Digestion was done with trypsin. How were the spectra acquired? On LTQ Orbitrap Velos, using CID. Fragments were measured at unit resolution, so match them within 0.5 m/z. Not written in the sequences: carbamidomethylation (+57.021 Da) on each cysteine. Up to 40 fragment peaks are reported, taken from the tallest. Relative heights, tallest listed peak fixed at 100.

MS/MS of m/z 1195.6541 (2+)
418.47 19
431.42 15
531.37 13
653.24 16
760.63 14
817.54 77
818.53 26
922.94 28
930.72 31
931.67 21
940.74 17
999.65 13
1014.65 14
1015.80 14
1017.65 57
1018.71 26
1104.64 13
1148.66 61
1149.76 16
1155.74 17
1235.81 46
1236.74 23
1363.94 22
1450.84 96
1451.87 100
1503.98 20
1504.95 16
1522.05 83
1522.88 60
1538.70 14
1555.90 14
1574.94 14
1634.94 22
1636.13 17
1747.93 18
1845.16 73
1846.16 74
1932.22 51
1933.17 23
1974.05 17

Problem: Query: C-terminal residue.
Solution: K, lysine.

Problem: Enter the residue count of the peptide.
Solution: It contains 23 residues.

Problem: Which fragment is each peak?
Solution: {"y4": 418.47, "a4": 431.42, "y5": 531.37, "y7": 760.63, "y8": 817.54, "y8+i": 818.53, "y9": 930.72, "y9+i": 931.67, "b9": 940.74, "a10 or y10-H2O": 999.65, "y10": 1017.65, "y10+i": 1018.71, "y11": 1148.66, "y11+i": 1149.76, "b11": 1155.74, "y12": 1235.81, "y12+i": 1236.74, "y13": 1363.94, "y14": 1450.84, "y14+i": 1451.87, "y15-H2O": 1503.98, "y15-H2O+i": 1504.95, "y15": 1522.05, "y15+i": 1522.88, "b15-H2O": 1555.90, "y16": 1634.94, "y16+i": 1636.13, "y17": 1747.93, "y18": 1845.16, "y18+i": 1846.16, "y19": 1932.22, "y19+i": 1933.17}

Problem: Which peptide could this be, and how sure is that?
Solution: TPFISPLLASQSMSIGTQIGTLK
Estimated probability: 0.99
Other candidates: none in contention

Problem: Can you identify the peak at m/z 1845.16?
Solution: The m/z 1845.16 peak is y18, meaning the last 18 residues (PLLASQSMSIGTQIGTLK), charge 1+.

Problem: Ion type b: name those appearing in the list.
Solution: b9 and b11.